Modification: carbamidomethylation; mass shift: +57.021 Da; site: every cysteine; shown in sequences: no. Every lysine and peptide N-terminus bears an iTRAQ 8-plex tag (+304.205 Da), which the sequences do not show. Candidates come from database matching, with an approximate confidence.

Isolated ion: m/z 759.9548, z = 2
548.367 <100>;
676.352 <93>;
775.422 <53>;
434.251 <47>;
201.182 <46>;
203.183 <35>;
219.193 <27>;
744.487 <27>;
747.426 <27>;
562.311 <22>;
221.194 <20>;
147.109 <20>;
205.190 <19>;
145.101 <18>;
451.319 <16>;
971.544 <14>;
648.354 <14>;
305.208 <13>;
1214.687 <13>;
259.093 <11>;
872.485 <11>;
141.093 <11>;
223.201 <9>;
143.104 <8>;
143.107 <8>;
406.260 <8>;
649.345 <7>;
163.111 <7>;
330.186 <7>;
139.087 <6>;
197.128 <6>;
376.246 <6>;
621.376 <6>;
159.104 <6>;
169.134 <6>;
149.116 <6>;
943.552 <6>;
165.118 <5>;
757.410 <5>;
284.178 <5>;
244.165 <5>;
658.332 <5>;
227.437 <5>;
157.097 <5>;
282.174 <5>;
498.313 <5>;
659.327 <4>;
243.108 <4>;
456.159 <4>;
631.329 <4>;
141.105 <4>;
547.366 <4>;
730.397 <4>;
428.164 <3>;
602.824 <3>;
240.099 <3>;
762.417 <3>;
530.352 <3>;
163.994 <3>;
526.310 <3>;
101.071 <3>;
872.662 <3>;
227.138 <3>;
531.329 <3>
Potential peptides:
1. EQNVPVPK - 99%
Modifications: only the fixed ones
Molecular formula: C54[13C]14H115N17[15N]2O19
Calculated mass: 1517.9027 Da
Precursor mass error: -5.0 ppm
Matched intensity: 54%
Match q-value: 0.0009
Measured neutral mass: 1517.895 Da
Order not fixed by the main ion series: none
Fragment annotation: 451.319 = y1, 548.367 = y2, 744.487 = y4, 434.251 = b1, 562.311 = b2, 676.352 = b3, 775.422 = b4, 872.485 = b5, 971.544 = b6, 659.327 = b3-NH3, 757.410 = b4-H2O, 406.260 = a1, 648.354 = a3, 747.426 = a4, 943.552 = a6, 169.134 = int(VP-CO), 197.128 = int(VP), 243.108 = int(QN), 101.071 = Imm-Q

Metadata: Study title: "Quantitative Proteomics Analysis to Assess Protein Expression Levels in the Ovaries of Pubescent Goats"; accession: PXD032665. Sample origin: Capra hircus. Sample conditions: strain: Anhui white goat; material: ovary; itraq mix: prepubertal and pubertal ovaries. The peptides result from digestion with trypsin. MS instrument: Q Exactive HF.